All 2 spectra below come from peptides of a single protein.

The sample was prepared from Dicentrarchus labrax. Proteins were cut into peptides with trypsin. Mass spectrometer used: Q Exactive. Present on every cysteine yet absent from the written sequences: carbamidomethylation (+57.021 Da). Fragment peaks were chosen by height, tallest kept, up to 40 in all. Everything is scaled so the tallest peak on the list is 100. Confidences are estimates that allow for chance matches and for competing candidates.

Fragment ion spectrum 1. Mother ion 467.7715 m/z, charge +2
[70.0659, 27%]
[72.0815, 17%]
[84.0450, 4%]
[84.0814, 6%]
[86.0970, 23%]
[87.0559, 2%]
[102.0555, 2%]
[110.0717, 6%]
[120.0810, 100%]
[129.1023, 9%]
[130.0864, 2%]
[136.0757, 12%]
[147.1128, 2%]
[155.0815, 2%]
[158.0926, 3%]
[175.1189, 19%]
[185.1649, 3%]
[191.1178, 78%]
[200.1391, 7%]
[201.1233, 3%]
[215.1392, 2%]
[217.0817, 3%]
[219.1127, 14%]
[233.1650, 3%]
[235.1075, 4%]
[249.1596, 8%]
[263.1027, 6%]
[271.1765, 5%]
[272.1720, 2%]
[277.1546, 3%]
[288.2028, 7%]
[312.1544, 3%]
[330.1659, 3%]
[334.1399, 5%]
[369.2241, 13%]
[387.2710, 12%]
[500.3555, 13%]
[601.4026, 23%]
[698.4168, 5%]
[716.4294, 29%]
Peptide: AFDTLVLR
Estimated probability: 0.99
Ion assignments:
72.0815  immonium V
86.0970  immonium L/I
120.0810  immonium F
158.0926  y1-NH3+
175.1189  y1+
191.1178  a2+
215.1392  int TL
217.0817  int DT
219.1127  b2+
235.1075  int FD-CO
263.1027  int FD
271.1765  y2-NH3+
288.2028  y2+
312.1544  int DTL-H2O
330.1659  int DTL
334.1399  b3+
387.2710  y3+
500.3555  y4+
601.4026  y5+
698.4168  y6-H2O+
716.4294  y6+

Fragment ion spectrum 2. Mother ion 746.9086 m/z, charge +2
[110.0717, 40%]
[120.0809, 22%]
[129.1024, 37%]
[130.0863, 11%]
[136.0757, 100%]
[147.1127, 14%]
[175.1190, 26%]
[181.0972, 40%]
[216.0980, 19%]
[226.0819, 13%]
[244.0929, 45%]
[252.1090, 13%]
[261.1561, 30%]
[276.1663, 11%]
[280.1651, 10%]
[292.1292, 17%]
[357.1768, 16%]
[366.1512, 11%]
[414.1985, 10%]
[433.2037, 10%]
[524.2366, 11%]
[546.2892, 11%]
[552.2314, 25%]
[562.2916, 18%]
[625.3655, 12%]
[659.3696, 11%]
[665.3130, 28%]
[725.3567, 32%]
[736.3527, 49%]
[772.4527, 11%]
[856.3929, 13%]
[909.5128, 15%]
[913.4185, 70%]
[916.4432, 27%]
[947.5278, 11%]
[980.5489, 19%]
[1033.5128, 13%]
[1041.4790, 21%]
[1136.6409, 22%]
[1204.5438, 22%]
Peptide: NELGVAHLLLGDNK
Estimated probability: 0.99
Ion assignments:
110.0717  immonium H
129.1024  y1-H2O+
130.0863  y1-NH3+
147.1127  y1+
216.0980  a2+
226.0819  b2-H2O+
244.0929  b2+
261.1561  y2+
357.1768  b3+
414.1985  b4+
433.2037  y4+
546.2892  y5+
625.3655  y12++
659.3696  y6+
772.4527  y7+
909.5128  y8+
947.5278  b9+
980.5489  y9+
1136.6409  y11+

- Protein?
  Aspartyl/asparaginyl beta-hydroxylase (unm_hu7910, A0A8P4GI56).

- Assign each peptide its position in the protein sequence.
  AFDTLVLR (349-356), NELGVAHLLLGDNK (444-457).

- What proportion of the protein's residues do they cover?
  Sequence coverage: 22/744 residues, 3%.